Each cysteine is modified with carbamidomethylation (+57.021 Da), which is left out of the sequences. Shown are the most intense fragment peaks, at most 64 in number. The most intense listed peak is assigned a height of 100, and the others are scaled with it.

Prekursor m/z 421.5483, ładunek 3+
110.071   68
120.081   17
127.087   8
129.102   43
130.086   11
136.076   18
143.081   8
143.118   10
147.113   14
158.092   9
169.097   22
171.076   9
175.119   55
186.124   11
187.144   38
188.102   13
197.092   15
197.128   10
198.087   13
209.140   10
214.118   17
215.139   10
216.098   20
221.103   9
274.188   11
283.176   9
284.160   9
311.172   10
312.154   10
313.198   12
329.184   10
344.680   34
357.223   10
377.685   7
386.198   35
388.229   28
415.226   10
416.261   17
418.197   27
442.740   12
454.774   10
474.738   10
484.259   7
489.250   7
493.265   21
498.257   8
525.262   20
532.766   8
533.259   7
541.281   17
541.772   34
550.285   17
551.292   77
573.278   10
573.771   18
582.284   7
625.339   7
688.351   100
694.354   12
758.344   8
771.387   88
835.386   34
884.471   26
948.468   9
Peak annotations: [(175.119, "y1 +R"), (274.188, "y2 +V"), (388.229, "y3 +N"), (551.292, "y4 +Y"), (688.351, "y5 +H"), (344.680, "y5 2+"), (835.386, "y6 +M(+15.99)"), (418.197, "y6 2+"), (948.468, "y7 +L"), (474.738, "y7 2+"), (525.262, "y8 2+ +T"), (582.284, "y9 2+ +N"), (214.118, "b2 +VN"), (158.092, "y1-NH3"), (771.387, "y6-CH4SO"), (386.198, "y6-CH4SO 2+"), (884.471, "y7-CH4SO"), (442.740, "y7-CH4SO 2+"), (493.265, "y8-CH4SO 2+"), (550.285, "y9-CH4SO 2+"), (573.278, "y9-H2O 2+"), (573.771, "y9-NH3 2+"), (197.092, "b2-NH3"), (186.124, "a2"), (187.144, "internal TL-CO"), (188.102, "internal NT-CO"), (197.128, "internal TL-H2O"), (198.087, "internal NT-H2O"), (215.139, "internal TL"), (216.098, "internal NT"), (110.071, "imm(H)"), (136.076, "imm(Y)")]
Interpretation: VNTLM(+15.99)HYNVR 99%
Modified residues: oxidation on M5
Calculated mass: 1261.6237 Da
Error: -0.5 ppm
Intensity explained: 69%
Bonds covered: 9 of 9
Protein match: Plexin-B2 (PLXNB2, O15031)
Organism: Homo sapiens
Observed mass: 1261.623 Da
Order not fixed by the main ion series: none

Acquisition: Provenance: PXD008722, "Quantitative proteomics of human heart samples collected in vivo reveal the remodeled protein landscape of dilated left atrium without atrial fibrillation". Source organism: Homo sapiens. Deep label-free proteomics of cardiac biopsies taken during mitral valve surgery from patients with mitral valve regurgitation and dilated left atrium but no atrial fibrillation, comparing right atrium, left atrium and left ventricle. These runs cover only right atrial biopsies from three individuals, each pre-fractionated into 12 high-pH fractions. Experimental condition: material: right atrium biopsy; clinical group: mitral valve regurgitation; fraction: 11. Proteolysis was carried out with trypsin. Instrument: Q Exactive, HCD.